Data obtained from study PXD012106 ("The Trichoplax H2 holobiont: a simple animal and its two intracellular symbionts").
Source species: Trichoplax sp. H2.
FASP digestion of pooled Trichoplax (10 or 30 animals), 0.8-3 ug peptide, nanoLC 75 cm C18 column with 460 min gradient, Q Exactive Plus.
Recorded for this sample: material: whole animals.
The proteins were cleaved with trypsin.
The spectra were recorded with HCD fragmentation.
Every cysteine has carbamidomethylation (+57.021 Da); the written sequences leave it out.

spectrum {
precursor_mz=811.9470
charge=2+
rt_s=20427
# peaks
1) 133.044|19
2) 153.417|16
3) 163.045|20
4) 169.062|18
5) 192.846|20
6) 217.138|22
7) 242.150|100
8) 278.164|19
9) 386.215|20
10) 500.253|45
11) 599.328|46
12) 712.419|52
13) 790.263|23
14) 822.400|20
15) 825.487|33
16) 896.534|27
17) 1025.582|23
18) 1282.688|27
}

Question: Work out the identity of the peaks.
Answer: 242.150 [b3], 386.215 [y3], 500.253 [y4], 599.328 [y5], 712.419 [y6], 825.487 [y7], 896.534 [y8], 1025.582 [y9], 1282.688 [y11]

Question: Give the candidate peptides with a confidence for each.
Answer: {"AGIVEQEALIVNPNR": "very strong, 99%"}

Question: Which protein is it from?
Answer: FACT complex subunit (TRIADDRAFT_18255, B3RJ01, Trichoplax adhaerens), residues 633 to 647.

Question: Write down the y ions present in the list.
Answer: y3, y4, y5, y6, y7, y8, y9 and y11.

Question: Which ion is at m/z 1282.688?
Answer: Peak at m/z 1282.688, assigned y11: the last 11 residues (EQEALIVNPNR), charge 1+.